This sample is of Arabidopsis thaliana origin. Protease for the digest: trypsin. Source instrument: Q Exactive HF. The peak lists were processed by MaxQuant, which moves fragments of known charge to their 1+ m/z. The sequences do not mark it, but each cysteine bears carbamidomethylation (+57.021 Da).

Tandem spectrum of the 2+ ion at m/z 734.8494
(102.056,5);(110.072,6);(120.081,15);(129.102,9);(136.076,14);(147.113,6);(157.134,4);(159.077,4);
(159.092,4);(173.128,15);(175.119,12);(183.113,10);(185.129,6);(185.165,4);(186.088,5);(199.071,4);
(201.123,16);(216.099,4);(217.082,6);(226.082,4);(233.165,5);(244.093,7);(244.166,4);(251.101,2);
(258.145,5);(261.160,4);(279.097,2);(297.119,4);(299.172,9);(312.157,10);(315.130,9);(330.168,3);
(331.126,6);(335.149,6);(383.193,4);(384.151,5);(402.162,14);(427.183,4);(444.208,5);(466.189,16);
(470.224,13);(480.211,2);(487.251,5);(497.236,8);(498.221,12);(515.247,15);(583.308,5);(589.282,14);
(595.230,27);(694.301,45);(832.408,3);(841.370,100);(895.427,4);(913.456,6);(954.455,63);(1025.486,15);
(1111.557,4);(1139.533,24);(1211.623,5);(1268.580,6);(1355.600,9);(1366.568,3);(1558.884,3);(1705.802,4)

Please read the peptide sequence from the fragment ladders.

The precursor ion (m/z 734.8494, charge 2+) has a neutral mass of 1467.684 Da.

y series (read from the C-terminus; start 19.018, water plus a proton):
y1 175.119: +156.101 = R
y2 335.149: +160.030 = C(+57.02)
y3 466.189: +131.040 = M
y4 595.230: +129.041 = E
y5 694.301: +99.071 = V
y6 841.370: +147.069 = F
y7 954.455: +113.085 = L/I
y8 1025.486: +71.031 = A
y9 1139.533: +114.047 = N
y10 1268.580: +129.047 = E
y11 1355.600: +87.020 = S
Delta (MH+ - last y): 113.09 = L/I

Take a proton (1.007) as the start and read the b series from the N-terminus:
b2 201.123: +200.116 = a gap, perhaps L/I + S, or T + V
b3 330.168: +129.045 = E
b4 444.208: +114.040 = N
b5 515.247: +71.039 = A

Match: LSENALFVEMCR, calculated mass 1467.685 Da. The mass differences alone cannot distinguish L from I.

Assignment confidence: very strong, 99%
Peak identities: 102.056 is immonium E; 120.081 is immonium F; 157.134 is int AL-CO; 173.128 is a2; 175.119 is y1; 183.113 is b2-H2O; 185.129 is int AL; 186.088 is int NA; 199.071 is int SE-H2O; 201.123 is b2; 216.099 is int EN-CO; 217.082 is int SE; 226.082 is int EN-H2O; 233.165 is int LF-CO; 244.093 is int EN; 261.160 is int LF; 297.119 is int ENA-H2O; 299.172 is int NAL; 312.157 is b3-H2O; 315.130 is int ENA; 330.168 is b3; 331.126 is int SEN; 335.149 is y2; 402.162 is int SENA; 427.183 is b4-NH3; 444.208 is b4; 466.189 is y3; 487.251 is a5; 497.236 is b5-H2O; 498.221 is b5-NH3; 515.247 is b5; 595.230 is y4; 694.301 is y5; 841.370 is y6; 954.455 is y7; 1025.486 is y8; 1139.533 is y9; 1268.580 is y10; 1355.600 is y11